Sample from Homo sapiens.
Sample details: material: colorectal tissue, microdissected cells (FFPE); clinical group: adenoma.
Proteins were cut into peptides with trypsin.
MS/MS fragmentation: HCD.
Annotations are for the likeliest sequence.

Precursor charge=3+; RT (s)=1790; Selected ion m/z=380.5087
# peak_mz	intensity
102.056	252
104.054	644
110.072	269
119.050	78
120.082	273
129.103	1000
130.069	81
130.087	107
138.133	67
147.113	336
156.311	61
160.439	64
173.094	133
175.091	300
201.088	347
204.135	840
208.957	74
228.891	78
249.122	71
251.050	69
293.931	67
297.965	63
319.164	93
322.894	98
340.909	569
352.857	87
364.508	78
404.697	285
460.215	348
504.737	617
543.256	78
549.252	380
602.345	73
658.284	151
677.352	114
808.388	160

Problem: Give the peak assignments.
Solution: {"147.113": "y1", "204.135": "y2", "319.164": "y3", "549.252": "y5", "677.352": "y6", "808.388": "y7", "404.697": "y7 2+", "504.737": "y9 2+", "129.103": "y1-H2O", "130.087": "y1-NH3", "460.215": "y8-H2O 2+", "175.091": "a2", "173.094": "int AE-CO", "201.088": "int AE", "102.056": "immonium E", "104.054": "immonium M"}

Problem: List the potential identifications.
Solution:
* MAEMKTEDGK: 0.99